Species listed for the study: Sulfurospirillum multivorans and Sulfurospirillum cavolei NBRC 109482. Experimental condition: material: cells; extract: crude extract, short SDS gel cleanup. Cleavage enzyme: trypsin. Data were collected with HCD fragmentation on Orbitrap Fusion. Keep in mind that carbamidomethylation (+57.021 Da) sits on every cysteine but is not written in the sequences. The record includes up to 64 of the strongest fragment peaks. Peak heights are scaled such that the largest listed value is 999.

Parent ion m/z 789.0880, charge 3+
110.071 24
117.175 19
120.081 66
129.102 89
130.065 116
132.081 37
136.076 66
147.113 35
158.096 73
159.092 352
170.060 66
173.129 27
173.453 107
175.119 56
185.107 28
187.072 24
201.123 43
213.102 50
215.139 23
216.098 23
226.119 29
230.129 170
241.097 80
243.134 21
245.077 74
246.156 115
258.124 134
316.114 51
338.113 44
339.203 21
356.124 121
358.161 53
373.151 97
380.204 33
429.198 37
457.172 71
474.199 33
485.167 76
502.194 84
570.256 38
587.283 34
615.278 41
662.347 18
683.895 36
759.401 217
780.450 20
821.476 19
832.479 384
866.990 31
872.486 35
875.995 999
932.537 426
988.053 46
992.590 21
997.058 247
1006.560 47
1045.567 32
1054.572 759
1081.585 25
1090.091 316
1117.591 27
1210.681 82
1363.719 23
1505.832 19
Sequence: WADELSSPLRPQILPSSIEAR, probability 99%
PTMs: none
Formula: C105H169N29O33
Bonds covered: 13 of 20
Organism: Sulfurospirillum multivorans
Order not fixed by the main ion series: S7-L9, P11-I13, S16-E19
Annotated peaks: 159.09 = Imm-W; 173.13 = internal-LS-CO; 175.12 = y1+; 187.07 = internal-AD; 201.12 = internal-LS; 215.14 = internal-EL-CO; 226.12 = internal-PQ; 230.13 = a2+; 243.13 = internal-EL; 245.08 = internal-DE; 246.16 = y2+; 258.12 = b2+; 316.11 = internal-ADE; 339.20 = internal-PQI; 358.16 = internal-DEL; 373.15 = b3+; 380.20 = y7++; 429.20 = internal-ADEL; 474.20 = a4+; 502.19 = b4+; 587.28 = a5+; 615.28 = b5+; 662.35 = y6+; 683.90 = y12++; 759.40 = y7+; 780.45 = y14-NH3++; 832.48 = y15++; 866.99 = y16-H2O++; 872.49 = y8+; 876.00 = y16++; 932.54 = y17++; 988.05 = y18-H2O++; 997.06 = y18++; 1045.57 = y19-H2O++; 1054.57 = y19++; 1081.59 = y20-NH3++; 1090.09 = y20++; 1210.68 = y11+